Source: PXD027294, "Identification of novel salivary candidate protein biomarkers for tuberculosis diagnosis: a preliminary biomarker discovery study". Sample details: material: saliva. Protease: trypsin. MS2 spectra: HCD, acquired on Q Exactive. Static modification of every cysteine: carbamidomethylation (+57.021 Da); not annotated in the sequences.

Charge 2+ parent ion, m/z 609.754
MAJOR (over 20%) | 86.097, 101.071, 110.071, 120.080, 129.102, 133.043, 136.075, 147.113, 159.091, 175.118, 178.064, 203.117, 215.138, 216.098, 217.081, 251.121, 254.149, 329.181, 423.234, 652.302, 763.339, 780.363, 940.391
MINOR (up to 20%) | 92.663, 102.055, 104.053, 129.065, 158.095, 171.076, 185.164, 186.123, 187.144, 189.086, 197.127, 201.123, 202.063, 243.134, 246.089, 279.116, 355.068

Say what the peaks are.
175.118 is y1 | 423.234 is y3 | 652.302 is y6 | 780.363 is y7 | 940.391 is y8 | 279.116 is b2 | 763.339 is y7-NH3 | 251.121 is a2 | 101.071 is imm. Q | 104.053 is imm. M | 120.080 is imm. F | 133.043 is imm. C(cam)

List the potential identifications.
  FMCQGGDFTR, 0.99

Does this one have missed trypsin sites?
Zero missed sites.

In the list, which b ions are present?
b2.

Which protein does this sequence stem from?
Peptidyl-prolyl cis-trans isomerase A-like 4F (PPIAL4F, P0DN26), residues 60 to 69 (not unique: other genes encoding it, 5).